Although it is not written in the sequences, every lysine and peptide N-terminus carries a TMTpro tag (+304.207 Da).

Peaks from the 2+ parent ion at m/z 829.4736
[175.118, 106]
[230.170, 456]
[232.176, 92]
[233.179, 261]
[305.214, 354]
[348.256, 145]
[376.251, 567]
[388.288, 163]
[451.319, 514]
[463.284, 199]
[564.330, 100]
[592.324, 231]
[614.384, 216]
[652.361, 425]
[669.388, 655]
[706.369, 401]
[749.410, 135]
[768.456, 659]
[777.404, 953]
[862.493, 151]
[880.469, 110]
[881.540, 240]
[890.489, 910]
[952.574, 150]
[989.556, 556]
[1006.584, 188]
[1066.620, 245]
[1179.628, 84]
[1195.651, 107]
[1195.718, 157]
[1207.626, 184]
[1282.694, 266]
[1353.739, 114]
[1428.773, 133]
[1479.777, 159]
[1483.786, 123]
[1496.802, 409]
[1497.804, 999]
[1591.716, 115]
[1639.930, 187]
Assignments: 777.404 b5, 890.489 b6, 768.456 y3, 669.388 y2, 376.251 b1, 989.556 b7, 451.319 y1, 652.361 y2-NH3, 706.369 b4, 305.214 tag ion, 1282.694 y8, 1066.620 y6, 881.540 y4, 592.324 b3, 463.284 b2, 1207.626 b8, 862.493 a6, 952.574 y5, 348.256 a1, 749.410 a5, 564.330 a3, 1179.628 a8
Top hit: ASENAIVW(diox)K
P(correct): 90%
Formula: C62[13C]14H122N14[15N]4O22; Monoisotopic mass: 1656.9332 Da; Precursor mass error: -0.3 ppm; Bond coverage: 8 of 8; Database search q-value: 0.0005; Protein: AP-2 complex subunit mu (Ap2m1, P84091); Location: 346-354; Protein's organism: Mus musculus; Precursor neutral mass: 1656.933 Da; Order not shown by the fragments: none

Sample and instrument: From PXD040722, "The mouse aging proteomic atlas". The sample under study is from Mus musculus. Proteolysis: trypsin. Which instrument? Orbitrap Fusion Lumos.